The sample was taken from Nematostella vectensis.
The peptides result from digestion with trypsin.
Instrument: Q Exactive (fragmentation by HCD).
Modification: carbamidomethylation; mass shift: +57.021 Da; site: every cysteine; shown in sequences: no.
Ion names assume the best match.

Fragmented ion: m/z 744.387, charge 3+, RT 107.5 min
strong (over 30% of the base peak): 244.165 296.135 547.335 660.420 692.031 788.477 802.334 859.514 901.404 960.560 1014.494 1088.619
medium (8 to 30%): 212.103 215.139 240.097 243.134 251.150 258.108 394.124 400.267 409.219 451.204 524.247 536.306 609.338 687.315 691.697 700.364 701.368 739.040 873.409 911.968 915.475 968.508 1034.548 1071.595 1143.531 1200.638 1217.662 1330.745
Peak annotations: 901.40 -> b8, 296.14 -> b3, 859.51 -> y7, 788.48 -> y6, 960.56 -> y8, 547.34 -> y4, 660.42 -> y5, 802.33 -> b7, 1014.49 -> b9, 1088.62 -> y9, 692.03 -> y17+++ iso1, 244.17 -> y2, 1143.53 -> b10, 911.97 -> y15++, 968.51 -> y16++, 1217.66 -> y10, 400.27 -> y3, 409.22 -> b4, 691.70 -> y17+++, 687.32 -> b6, 243.13 -> internal LE, 1071.60 -> y9-NH3, 536.31 -> y9-NH3++, 240.10 -> internal EQ-H2O, 394.12 -> internal DYD, 524.25 -> b5, 609.34 -> y10++, 1200.64 -> y10-NH3, 258.11 -> internal EQ, 215.14 -> internal LE-CO, 251.15 -> internal HI, 1330.75 -> y11, 451.20 -> b8++, 873.41 -> a8
Candidate peptides: {"TGHIDYDVLEQTAQLFRPK": "99%"}
Mods: none
Calculated monoisotopic mass: 2230.1382 Da
Protein: glycine hydroxymethyltransferase (NEMVEDRAFT_v1g184037, A7S060)
Residues: 191-209